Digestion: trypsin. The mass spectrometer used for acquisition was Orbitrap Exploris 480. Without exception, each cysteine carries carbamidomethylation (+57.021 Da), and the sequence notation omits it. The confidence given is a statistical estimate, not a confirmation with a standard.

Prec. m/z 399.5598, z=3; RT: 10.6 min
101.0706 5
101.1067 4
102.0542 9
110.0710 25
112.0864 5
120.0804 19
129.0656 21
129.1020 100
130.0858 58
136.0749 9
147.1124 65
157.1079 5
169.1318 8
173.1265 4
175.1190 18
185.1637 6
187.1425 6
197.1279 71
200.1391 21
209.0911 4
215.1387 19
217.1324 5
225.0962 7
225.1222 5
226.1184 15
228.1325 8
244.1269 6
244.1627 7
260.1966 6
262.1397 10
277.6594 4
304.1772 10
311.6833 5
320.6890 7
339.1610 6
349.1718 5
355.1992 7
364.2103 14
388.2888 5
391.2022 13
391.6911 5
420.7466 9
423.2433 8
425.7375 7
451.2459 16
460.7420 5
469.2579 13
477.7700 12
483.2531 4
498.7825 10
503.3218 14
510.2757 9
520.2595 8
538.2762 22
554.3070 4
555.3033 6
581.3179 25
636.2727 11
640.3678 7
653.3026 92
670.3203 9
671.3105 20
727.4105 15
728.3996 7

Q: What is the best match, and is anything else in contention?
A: EINLSHN[+0.9840]KIK
Reliability: near certain

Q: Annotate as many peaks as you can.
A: y1+ at 147.1124, y2+ at 260.1966, y3+ at 388.2888, y4+ at 503.3218, y5+ at 640.3678, y5++ at 320.6890, y6+ at 727.4105, y6++ at 364.2103, y7++ at 420.7466, y8++ at 477.7700, y1-H2O+ at 129.1020, y1-NH3+ at 130.0858, y6-H2O++ at 355.1992, y8-NH3++ at 469.2579, b2-H2O+ at 225.1222, b3-H2O+ at 339.1610, a1+ at 102.0542, a2+ at 215.1387, imm(K) at 101.1067, imm(H) at 110.0710

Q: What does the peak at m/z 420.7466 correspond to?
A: m/z: 420.7466 | Ion: y7++ | Description: the last 7 residues (LSHNKIK), charge 2+

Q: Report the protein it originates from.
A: Osteomodulin (OMD, Q99983), residues 119 to 128.

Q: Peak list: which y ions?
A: y1, y2, y3, y4, y5, y6, y7 and y8.

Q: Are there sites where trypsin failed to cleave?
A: Number missed: 1, directly after K8.